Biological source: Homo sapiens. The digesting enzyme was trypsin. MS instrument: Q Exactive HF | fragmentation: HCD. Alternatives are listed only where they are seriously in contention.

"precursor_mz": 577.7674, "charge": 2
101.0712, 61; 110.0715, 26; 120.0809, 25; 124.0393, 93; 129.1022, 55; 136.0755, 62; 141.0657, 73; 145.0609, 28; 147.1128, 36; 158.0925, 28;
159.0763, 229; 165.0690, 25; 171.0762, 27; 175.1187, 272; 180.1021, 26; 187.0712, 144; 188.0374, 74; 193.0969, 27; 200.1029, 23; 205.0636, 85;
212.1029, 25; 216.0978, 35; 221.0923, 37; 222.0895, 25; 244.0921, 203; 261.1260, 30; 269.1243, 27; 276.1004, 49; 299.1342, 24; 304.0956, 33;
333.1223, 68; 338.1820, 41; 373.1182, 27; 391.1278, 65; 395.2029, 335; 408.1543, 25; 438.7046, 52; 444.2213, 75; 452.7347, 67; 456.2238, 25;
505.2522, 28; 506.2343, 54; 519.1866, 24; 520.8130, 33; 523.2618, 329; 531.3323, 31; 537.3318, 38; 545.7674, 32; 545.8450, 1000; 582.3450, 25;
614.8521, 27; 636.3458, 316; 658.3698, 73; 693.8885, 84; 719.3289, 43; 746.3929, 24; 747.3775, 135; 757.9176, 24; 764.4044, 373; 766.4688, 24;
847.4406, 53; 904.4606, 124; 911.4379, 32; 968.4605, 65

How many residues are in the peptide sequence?
It has 10 residues.

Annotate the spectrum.
- y1, 175.1187
- y2, 338.1820
- y3, 395.2029
- y4, 523.2618
- y5, 636.3458
- y6, 764.4044
- y7, 911.4379
- y7++, 456.2238
- y8, 968.4605
- b2, 187.0712
- b3, 244.0921
- b4, 391.1278
- b5, 519.1866
- y1-NH3, 158.0925
- y4-H2O, 505.2522
- y4-NH3, 506.2343
- y6-NH3, 747.3775
- y7-CH4SO, 847.4406
- y8-CH4SO, 904.4606
- b4-H2O, 373.1182
- a2, 159.0763
- a3, 216.0978
- p-CH4SO++, 545.7674
- int(GY-CO), 193.0969
- int(GM(+15.99)), 205.0636
- int(GY), 221.0923
- int(M(+15.99)Q), 276.1004
- int(GM(+15.99)Q), 333.1223
- imm. Q, 101.0712
- imm. Y, 136.0755

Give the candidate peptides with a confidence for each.
DAGM(+15.99)QLQGYR (firm, 99%)